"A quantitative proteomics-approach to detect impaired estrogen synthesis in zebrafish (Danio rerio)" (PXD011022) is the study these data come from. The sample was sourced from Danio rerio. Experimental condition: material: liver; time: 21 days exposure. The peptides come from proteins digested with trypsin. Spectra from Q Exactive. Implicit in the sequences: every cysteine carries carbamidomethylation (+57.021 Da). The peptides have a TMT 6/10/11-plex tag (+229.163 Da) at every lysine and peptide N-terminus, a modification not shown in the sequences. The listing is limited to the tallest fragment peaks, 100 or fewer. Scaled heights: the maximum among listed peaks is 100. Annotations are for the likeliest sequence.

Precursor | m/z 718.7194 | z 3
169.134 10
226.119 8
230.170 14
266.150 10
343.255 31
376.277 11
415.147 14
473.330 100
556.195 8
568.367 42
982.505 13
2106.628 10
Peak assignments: 376.277 y1 +K | 473.330 y2 +P | 343.255 b1 +L | 568.367 b3 +PQ | 982.505 b7 | 226.119 internal-PQ | 415.147 internal-PSDD | 230.170 intact tag
Leading candidate: LPQPSDDPVSLMGDPK
Posterior probability: 90%
Mods: only the fixed ones
Elemental formula: C89[13C]8H158N20[15N]2O30S
Error: -3.7 ppm
Explained intensity: 86%
From protein: Glutathione peroxidase (gpx1a, A0A8M1N370)
Position in protein: 124-139
Measured neutral mass: 2153.136 Da
Order taken from the database: P2-Q3, P4-D7, P8-D14